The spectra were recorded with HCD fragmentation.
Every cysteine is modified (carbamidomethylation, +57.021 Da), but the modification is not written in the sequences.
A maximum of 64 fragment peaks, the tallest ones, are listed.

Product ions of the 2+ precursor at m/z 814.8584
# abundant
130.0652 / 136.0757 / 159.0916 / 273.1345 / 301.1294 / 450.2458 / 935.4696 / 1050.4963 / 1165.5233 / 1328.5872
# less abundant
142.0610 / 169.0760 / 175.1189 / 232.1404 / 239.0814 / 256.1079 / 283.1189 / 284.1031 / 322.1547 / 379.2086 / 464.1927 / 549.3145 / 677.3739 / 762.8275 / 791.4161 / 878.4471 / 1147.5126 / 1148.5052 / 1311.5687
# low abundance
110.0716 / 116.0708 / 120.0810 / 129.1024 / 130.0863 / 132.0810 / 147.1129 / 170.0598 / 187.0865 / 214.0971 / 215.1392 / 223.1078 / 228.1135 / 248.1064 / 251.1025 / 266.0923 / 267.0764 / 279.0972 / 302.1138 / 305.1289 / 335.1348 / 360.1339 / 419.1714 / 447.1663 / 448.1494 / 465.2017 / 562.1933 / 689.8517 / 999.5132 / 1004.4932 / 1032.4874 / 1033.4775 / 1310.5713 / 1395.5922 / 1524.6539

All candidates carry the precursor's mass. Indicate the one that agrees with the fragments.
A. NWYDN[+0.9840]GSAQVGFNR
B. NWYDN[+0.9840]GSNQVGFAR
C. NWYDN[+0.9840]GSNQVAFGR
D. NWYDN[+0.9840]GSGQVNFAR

C = NWYDN[+0.9840]GSNQVAFGR.

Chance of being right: 99%
Fragment matches:
immonium F: 120.0810
immonium Y: 136.0757
immonium W: 159.0916
y(1): 175.1189
y(2): 232.1404
internal YD-CO: 251.1025
a(2): 273.1345
internal YD: 279.0972
b(2)-H2O: 283.1189
b(2)-NH3: 284.1031
b(2): 301.1294
y(3): 379.2086
b(3)-NH3: 447.1663
y(4): 450.2458
b(3): 464.1927
y(5): 549.3145
b(4)-NH3: 562.1933
y(6): 677.3739
y(7): 791.4161
y(8): 878.4471
y(9): 935.4696
y(10)-H2O: 1032.4874
y(10)-NH3: 1033.4775
y(10): 1050.4963
y(11)-H2O: 1147.5126
y(11)-NH3: 1148.5052
y(11): 1165.5233
y(12)-H2O: 1310.5713
y(12)-NH3: 1311.5687
y(12): 1328.5872